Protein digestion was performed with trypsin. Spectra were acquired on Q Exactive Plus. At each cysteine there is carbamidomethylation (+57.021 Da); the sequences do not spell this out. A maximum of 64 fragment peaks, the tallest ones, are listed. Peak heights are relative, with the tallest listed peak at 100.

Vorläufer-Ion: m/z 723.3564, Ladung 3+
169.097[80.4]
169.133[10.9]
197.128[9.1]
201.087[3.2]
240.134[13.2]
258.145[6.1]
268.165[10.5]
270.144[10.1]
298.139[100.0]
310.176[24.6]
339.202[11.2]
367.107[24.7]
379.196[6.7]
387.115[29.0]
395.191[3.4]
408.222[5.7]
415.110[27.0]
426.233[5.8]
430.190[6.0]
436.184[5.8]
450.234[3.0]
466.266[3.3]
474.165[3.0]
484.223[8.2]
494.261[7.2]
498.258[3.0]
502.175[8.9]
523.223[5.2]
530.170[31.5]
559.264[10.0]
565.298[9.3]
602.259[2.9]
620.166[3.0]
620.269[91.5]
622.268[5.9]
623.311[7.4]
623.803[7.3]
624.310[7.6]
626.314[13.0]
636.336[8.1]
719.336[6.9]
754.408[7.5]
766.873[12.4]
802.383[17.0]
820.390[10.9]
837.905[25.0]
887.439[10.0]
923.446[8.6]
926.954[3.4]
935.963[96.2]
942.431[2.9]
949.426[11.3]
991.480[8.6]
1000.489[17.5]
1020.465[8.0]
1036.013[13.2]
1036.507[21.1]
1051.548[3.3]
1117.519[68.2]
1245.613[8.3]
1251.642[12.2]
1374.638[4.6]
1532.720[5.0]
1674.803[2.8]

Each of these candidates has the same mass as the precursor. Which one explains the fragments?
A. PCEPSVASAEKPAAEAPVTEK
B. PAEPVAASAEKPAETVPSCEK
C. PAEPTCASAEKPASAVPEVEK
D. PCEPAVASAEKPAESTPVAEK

Best fit: B

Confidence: secure
Annotated peaks:
b2	169.097
int. PV-CO	169.133
int. PV	197.128
int. AE	201.087
y2-H2O	258.145
int. PVA	268.165
a3	270.144
b3	298.139
int. PVAA	339.202
b4	395.191
int. AEKP	426.233
y3	436.184
a5	466.266
int. PSCE	474.165
b5	494.261
int. PAETV	498.258
y4	523.223
y10++	559.264
b6	565.298
y5-H2O	602.259
y5	620.269
y11++	623.311
y18+++	624.310
b7	636.336
y6	719.336
y14++	766.873
y15++	802.383
y7	820.390
y16++	837.905
y17++	887.439
b10	923.446
y18-H2O++	926.954
y18++	935.963
y8	949.426
y19-H2O++	991.480
y19++	1000.489
y9	1020.465
y20++	1036.013
y20++ isotope	1036.507
b11	1051.548
y10	1117.519
y11	1245.613
y14	1532.720
y16	1674.803